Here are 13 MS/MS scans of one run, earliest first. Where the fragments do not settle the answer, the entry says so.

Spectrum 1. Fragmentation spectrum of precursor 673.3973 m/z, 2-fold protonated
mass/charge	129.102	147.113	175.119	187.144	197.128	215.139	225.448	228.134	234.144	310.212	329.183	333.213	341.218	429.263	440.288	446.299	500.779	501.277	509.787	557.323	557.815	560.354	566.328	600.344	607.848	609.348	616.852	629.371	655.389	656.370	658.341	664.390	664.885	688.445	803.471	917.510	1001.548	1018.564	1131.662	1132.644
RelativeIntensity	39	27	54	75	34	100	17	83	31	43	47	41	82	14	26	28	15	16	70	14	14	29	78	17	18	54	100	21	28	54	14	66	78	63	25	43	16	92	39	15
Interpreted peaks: 147.113 = y(1) | 234.144 = y(2) | 560.354 = y(5) | 688.445 = y(6) | 803.471 = y(7) | 917.510 = y(8) | 1018.564 = y(9) | 509.787 = y(9)^2 | 1131.662 = y(10) | 566.328 = y(10)^2 | 616.852 = y(11)^2 | 215.139 = b(2) | 658.341 = b(6) | 600.344 = b(11)^2 | 129.102 = y(1)-H2O | 1001.548 = y(9)-NH3 | 500.779 = y(9)-H2O^2 | 501.277 = y(9)-NH3^2 | 557.323 = y(10)-H2O^2 | 557.815 = y(10)-NH3^2 | 607.848 = y(11)-H2O^2 | 197.128 = b(2)-H2O | 310.212 = b(3)-H2O | 187.144 = a(2) | 664.390 = prec-H2O^2 | 664.885 = prec-NH3^2 | 329.183 = internal-ITN
First choice: ITITNDKGRLSK (prob. 90%)
Observed mass: 1344.780 Da

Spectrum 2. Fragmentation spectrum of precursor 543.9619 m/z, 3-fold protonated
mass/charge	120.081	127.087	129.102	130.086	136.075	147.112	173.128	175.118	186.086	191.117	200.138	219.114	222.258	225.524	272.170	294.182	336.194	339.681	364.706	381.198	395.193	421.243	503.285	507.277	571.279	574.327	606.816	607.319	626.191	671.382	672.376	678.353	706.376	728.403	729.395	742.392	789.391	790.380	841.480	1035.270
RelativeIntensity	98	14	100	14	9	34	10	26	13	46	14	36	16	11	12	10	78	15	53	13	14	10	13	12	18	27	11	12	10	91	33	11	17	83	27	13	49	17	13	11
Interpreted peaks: 147.112 = y(1) | 503.285 = y(4) | 574.327 = y(5) | 671.382 = y(6) | 336.194 = y(6)^2 | 728.403 = y(7) | 364.706 = y(7)^2 | 841.480 = y(8) | 421.243 = y(8)^2 | 606.816 = y(12)^2 | 706.376 = y(14)^2 | 219.114 = b(2) | 789.391 = b(8) | 395.193 = b(8)^2 | 742.392 = b(15)^2 | 129.102 = y(1)-H2O | 130.086 = y(1)-NH3 | 200.138 = y(2)-H2O | 191.117 = a(2) | 186.086 = internal-GQ | 120.081 = immonium F | 607.319 = y(12)^2 iso1
First choice: FAAKGEGQLGPAERAK (prob. 99%)
Protein: Elongation factor 2 (EEF2, P13639) | Observed mass: 1628.864 Da

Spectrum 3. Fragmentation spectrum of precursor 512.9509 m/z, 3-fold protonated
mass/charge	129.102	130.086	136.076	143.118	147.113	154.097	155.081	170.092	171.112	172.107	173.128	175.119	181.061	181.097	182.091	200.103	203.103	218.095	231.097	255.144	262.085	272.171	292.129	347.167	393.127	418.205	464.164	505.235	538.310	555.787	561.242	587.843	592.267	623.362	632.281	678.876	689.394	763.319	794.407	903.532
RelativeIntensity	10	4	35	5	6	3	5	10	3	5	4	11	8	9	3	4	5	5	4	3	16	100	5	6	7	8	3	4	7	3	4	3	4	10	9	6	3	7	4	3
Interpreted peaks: 147.113 = y(1) | 689.394 = y(5) | 903.532 = y(7) | 538.310 = y(9)^2 | 587.843 = y(10)^2 | 623.362 = y(11)^2 | 292.129 = b(2) | 129.102 = y(1)-H2O | 130.086 = y(1)-NH3 | 678.876 = y(12)-NH3^2 | 143.118 = internal-AV-CO | 171.112 = internal-AV | 172.107 = internal-QA-CO | 200.103 = internal-QA | 136.076 = immonium Y
First choice: YQAVTATLEEKRK (prob. 99%)
Observed mass: 1535.831 Da
Probable co-eluting peptide: NM[Oxidation]MAACDPR [z=2] - 175.119 = y(1) | 262.085 = b(2) | 272.171 = y(2) | 393.127 = b(3) | 464.164 = b(4) | 561.242 = y(5) | 632.281 = y(6) | 763.319 = y(7)

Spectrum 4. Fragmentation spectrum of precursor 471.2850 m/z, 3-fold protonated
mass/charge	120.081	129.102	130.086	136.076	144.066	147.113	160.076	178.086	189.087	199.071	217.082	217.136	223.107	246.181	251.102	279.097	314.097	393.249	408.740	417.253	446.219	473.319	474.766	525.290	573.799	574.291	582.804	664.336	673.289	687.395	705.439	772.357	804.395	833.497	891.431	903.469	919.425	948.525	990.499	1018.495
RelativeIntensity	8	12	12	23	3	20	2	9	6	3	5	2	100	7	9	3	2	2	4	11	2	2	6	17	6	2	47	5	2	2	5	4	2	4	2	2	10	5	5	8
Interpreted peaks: 473.319 = y(4)
First choice: LREVQAEIGKLR (prob. 60%)
Observed mass: 1410.833 Da
Probable co-eluting peptide: SYDTDQGRVFVK [z=3] - 147.113 = y(1) | 246.181 = y(2) | 251.102 = b(2) | 393.249 = y(3) | 705.439 = y(6) | 833.497 = y(7) | 948.525 = y(8)

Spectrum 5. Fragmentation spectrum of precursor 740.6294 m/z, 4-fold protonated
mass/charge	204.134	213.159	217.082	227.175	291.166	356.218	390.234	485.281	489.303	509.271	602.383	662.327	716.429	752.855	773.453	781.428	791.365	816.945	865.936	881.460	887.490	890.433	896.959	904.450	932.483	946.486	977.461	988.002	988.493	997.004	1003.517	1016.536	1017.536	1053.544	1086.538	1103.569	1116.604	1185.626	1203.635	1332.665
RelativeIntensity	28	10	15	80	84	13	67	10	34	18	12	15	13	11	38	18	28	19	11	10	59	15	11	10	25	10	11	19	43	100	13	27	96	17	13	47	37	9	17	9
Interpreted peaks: 781.428 = y(16)^2 | 816.945 = y(17)^2 | 881.460 = y(18)^2 | 1053.544 = y(21)^2 | 213.159 = b(2)
First choice: LVQDVANNTNEEAGDGTTTATVLARSIAK (prob. 60%)
Observed mass: 2958.488 Da
Probable co-eluting peptide: LLEASRAFEVSENGNLVVSGK [z=3] - 204.134 = y(2) | 227.175 = b(2) | 291.166 = y(3) | 356.218 = b(3) | 390.234 = y(4) | 489.303 = y(5) | 602.383 = y(6) | 716.429 = y(7) | 773.453 = y(8) | 887.490 = y(9) | 1016.536 = y(10) | 1017.536 = b(9) | 1103.569 = y(11) | 1116.604 = b(10) | 1203.635 = b(11) | 1332.665 = b(12)

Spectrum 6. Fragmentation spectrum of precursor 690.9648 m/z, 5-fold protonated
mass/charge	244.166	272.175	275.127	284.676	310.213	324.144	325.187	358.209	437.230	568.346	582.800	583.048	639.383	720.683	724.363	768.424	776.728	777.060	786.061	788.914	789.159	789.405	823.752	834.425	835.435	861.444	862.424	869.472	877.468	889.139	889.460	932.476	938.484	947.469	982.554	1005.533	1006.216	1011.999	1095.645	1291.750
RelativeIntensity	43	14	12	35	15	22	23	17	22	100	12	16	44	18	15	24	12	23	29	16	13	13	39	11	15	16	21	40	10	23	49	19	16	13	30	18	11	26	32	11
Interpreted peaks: 244.166 = y(2) | 358.209 = y(3) | 568.346 = y(5) | 284.676 = y(5)^2 | 639.383 = y(6) | 768.424 = y(7) | 869.472 = y(8) | 982.554 = y(9) | 1095.645 = y(10) | 1291.750 = y(12) | 1005.533 = y(26)^3 | 437.230 = b(3) | 834.425 = b(13)^2 | 947.469 = b(15)^2 | 1011.999 = b(16)^2 | 720.683 = b(17)^3 | 786.061 = b(19)^3 | 823.752 = b(20)^3 | 861.444 = b(21)^3 | 835.435 = y(15)-NH3^2 | 272.175 = a(2) | 275.127 = internal-HH | 310.213 = internal-PVL | 324.144 = internal-WH | 325.187 = internal-PLN
First choice: IWHHTFYNELRVAPEEHPVLLTEAPLNPK (prob. 90%)
Observed mass: 3449.788 Da

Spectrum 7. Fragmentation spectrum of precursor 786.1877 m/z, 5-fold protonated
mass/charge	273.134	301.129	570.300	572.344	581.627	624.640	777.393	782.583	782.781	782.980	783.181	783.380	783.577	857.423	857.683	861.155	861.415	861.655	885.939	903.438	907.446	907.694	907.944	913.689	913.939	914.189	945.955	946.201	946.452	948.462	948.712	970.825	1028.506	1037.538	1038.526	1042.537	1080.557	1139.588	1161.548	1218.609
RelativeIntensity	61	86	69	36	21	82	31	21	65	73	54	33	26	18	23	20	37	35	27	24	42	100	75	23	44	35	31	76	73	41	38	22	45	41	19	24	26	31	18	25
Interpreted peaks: 581.627 = y(15)^3 | 624.640 = y(16)^3 | 970.825 = y(25)^3 | 1037.538 = y(27)^3 | 1080.557 = y(28)^3 | 301.129 = b(2) | 1028.506 = b(17)^2 | 273.134 = a(2) | 782.583 = prec-H2O^5 | 782.781 = prec-NH3^5 | 782.980 = prec-NH3^5 iso1 | 783.181 = prec-NH3^5 iso2 | 783.380 = prec-NH3^5 iso3
First choice: HYSNWETVLILEELRGDEGTRSQRPEESEPLEK (prob. 60%)
Observed mass: 3925.902 Da

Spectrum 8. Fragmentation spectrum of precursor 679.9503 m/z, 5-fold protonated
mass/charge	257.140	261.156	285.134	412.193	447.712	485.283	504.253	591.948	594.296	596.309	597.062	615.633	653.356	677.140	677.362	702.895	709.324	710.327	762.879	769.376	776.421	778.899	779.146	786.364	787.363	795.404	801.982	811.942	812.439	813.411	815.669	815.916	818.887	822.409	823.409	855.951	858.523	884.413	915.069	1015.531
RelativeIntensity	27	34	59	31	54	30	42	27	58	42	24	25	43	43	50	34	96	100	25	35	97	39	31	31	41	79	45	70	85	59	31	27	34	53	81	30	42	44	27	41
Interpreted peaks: 653.356 = y(12)^2 | 702.895 = y(13)^2 | 776.421 = y(14)^2 | 811.942 = y(15)^2 | 795.404 = y(22)^3 | 285.134 = b(2) | 769.376 = b(6) | 884.413 = b(7) | 818.887 = b(14)^2 | 591.948 = b(15)^3 | 615.633 = b(16)^3 | 257.140 = a(2) | 812.439 = y(15)^2 iso1
First choice: HFLLEEDKPEEPTAHAFVSTLTRGDLSSIR (prob. 90%)
Protein: Fatty acid synthase (FASN, P49327) | Observed mass: 3394.715 Da

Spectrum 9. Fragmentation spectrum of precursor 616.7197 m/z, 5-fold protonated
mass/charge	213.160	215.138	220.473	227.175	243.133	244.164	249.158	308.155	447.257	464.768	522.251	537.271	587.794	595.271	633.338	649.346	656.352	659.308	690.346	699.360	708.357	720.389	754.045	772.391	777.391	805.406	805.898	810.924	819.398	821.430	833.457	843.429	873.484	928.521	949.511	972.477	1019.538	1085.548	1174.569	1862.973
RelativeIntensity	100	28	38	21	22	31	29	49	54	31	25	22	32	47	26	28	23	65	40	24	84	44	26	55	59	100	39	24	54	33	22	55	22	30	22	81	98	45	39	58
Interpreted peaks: 659.308 = y(6) | 772.391 = y(7) | 843.429 = y(8) | 972.477 = y(9) | 1085.548 = y(10) | 656.352 = y(20)^3 | 699.360 = y(21)^3 | 595.271 = b(5) | 708.357 = b(6) | 821.430 = b(7) | 690.346 = b(6)-H2O
First choice: SKDTYLLYEGRGPGGSSLLIEALSNSSHK (prob. 90%)
Protein: Translational activator of cytochrome c oxidase 1 (TACO1, Q9BSH4) | Observed mass: 3078.562 Da

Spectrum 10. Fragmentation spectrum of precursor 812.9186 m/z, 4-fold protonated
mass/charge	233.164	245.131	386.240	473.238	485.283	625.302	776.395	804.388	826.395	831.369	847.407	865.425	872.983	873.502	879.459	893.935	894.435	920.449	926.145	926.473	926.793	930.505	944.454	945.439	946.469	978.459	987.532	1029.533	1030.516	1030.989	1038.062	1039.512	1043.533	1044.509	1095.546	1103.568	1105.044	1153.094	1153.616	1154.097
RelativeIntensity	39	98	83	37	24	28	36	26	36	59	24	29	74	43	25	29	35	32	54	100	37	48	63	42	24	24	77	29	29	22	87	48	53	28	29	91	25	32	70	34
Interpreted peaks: 386.240 = y(4) | 872.983 = y(16)^2 | 930.505 = y(17)^2 | 987.532 = y(18)^2 | 1038.062 = y(19)^2 | 1103.568 = y(20)^2 | 1153.094 = y(21)^2 | 926.145 = y(26)^3 | 245.131 = b(2) | 473.238 = b(4) | 831.369 = b(8) | 944.454 = b(9) | 1043.533 = b(10) | 1029.533 = y(19)-NH3^2 | 926.473 = y(26)^3 iso1
First choice: MLLDPM[Oxidation]GGIVMTNDGNAILREIQVQHPAAK (prob. 90%)
Protein: T-complex protein 1 subunit gamma (CCT3, P49368) | Observed mass: 3247.645 Da

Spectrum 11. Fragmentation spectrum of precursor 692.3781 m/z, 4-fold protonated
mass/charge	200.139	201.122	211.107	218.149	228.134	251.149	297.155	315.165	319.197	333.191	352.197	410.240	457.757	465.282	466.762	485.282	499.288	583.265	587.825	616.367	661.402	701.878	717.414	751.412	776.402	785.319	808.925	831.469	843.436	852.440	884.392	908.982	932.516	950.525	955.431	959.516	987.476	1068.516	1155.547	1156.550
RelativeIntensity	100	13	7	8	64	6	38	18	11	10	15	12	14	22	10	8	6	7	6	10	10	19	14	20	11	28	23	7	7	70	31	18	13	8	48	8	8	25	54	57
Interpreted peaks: 218.149 = y(2) | 319.197 = y(3) | 616.367 = y(6) | 717.414 = y(7) | 587.825 = y(11)^2 | 701.878 = y(13)^2 | 751.412 = y(14)^2 | 808.925 = y(15)^2 | 852.440 = y(16)^2 | 908.982 = y(17)^2 | 959.516 = y(18)^2 | 352.197 = b(3) | 465.282 = b(4) | 661.402 = b(6) | 950.525 = b(9) | 200.139 = y(2)-H2O | 201.122 = y(2)-NH3 | 843.436 = y(16)-H2O^2 | 831.469 = b(8)-H2O | 932.516 = b(9)-H2O | 466.762 = b(9)-H2O^2
First choice: TLHLPVSTTLSDVLDRVSDTPSITAK (prob. 99%)
Protein: Dual E2 ubiquitin-conjugating enzyme/E3 ubiquitin-protein ligase BIRC6 (BIRC6, Q9NR09) | Observed mass: 2765.483 Da
Probable co-eluting peptide: NLSLAVSDCFWK [z=2] - 228.134 = b(2) | 315.165 = b(3) | 333.191 = y(2) | 499.288 = b(5) | 583.265 = y(4) | 884.392 = y(7) | 955.431 = y(8) | 1068.516 = y(9) | 1155.547 = y(10)

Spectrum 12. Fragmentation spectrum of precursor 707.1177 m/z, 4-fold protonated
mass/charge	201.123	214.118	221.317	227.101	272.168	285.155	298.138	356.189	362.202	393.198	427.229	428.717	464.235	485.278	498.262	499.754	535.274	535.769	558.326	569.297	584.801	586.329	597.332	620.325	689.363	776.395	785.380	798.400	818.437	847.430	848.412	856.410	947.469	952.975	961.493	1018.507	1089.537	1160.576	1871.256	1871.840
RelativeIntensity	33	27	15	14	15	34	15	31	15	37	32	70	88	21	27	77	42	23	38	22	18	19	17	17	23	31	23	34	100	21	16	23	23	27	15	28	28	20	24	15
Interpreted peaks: 362.202 = y(4) | 558.326 = y(6) | 818.437 = y(8) | 947.469 = y(9) | 1018.507 = y(10) | 1089.537 = y(11) | 1160.576 = y(12) | 785.380 = b(9) | 393.198 = b(9)^2 | 856.410 = b(10) | 428.717 = b(10)^2 | 464.235 = b(11)^2 | 499.754 = b(12)^2 | 535.274 = b(13)^2 | 584.801 = b(14)^2 | 620.325 = b(15)^2 | 201.123 = y(2)-NH3 | 214.118 = internal-AAA | 227.101 = internal-EP | 285.155 = internal-AAAA | 298.138 = internal-AEP
First choice: AGSREAAAAAAAAVAAAAAAAAAAEPYPVSGAK (prob. 90%)
Protein: RNA demethylase ALKBH5 (ALKBH5, Q6P6C2) | Observed mass: 2824.442 Da

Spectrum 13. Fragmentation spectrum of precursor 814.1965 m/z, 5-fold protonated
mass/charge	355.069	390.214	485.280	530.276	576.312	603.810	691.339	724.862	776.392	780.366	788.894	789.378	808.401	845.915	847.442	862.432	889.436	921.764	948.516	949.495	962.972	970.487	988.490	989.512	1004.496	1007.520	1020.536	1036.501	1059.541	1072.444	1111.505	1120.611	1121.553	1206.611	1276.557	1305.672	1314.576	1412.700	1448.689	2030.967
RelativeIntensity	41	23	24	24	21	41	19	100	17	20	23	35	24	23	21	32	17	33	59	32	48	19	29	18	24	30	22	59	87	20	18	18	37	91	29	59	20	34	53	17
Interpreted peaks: 390.214 = y(3) | 948.516 = y(7) | 1448.689 = y(12) | 724.862 = y(12)^2 | 789.378 = y(13)^2 | 845.915 = y(14)^2 | 1111.505 = y(19)^2 | 1276.557 = y(22)^2 | 576.312 = b(5) | 889.436 = b(8) | 988.490 = b(9) | 1059.541 = b(10) | 530.276 = b(10)^2 | 1206.611 = b(11) | 603.810 = b(11)^2 | 1305.672 = b(12) | 780.366 = y(13)-H2O^2 | 970.487 = b(9)-H2O
First choice: KIGYNPDTVAFVPISGWNGDNMLEPSANMPWFKGWK (prob. 90%)
Observed mass: 4065.946 Da

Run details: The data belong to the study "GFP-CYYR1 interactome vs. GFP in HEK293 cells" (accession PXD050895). Organism of origin: Homo sapiens. Sample details: strain: HEK293; material: cell lysate; extract: GFP-Trap affinity pull-down. The proteins underwent trypsin digestion. Peptides were fragmented with HCD and the spectra were recorded on Q Exactive HF-X.